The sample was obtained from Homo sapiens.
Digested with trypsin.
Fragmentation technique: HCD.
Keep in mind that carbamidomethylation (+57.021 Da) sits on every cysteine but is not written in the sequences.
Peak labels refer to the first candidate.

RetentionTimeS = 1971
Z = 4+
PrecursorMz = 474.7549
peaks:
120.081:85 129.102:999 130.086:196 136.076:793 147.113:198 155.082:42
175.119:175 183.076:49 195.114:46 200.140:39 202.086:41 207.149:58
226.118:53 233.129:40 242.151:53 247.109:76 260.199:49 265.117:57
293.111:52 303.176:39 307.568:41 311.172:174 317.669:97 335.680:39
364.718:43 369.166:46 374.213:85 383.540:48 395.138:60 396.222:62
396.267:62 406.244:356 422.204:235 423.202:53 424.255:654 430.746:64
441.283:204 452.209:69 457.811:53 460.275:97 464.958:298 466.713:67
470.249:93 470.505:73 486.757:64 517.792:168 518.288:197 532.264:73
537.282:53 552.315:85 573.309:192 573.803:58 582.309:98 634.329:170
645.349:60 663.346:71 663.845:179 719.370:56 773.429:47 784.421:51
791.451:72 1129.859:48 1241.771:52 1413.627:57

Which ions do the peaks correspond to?
y1+ +K = 147.113 | y2+ +L = 260.199 | y6+ = 791.451 | y6++ = 396.222 | y7++ +K = 460.275 | y8++ +D = 517.792 | y9++ +E = 582.309 | y10++ +Y = 663.845 | y12++ +LQ = 784.421 | b11+++ = 470.249 | y1-H2O+ = 129.102 | y1-NH3+ = 130.086 | y9-H2O++ = 573.309 | y9-NH3++ = 573.803 | y11-NH3++ = 719.370 | b2-H2O+ = 183.076 | b3-H2O+ = 311.172 | b4-H2O+ = 424.255 | b5-H2O+ = 552.315 | b7-NH3++ = 423.202 | precursor-NH3++++ = 470.505 | int AK = 200.140 | int LQ = 242.151 | int YE-CO = 265.117 | int YE = 293.111 | int AKLQ = 441.283 | int FRNN = 532.264 | imm F = 120.081 | imm Y = 136.076

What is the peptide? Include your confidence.
- EAKLQYEDKFRNNLK | firm

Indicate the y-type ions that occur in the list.
y1, y2, y6, y7, y8, y9, y10 and y12.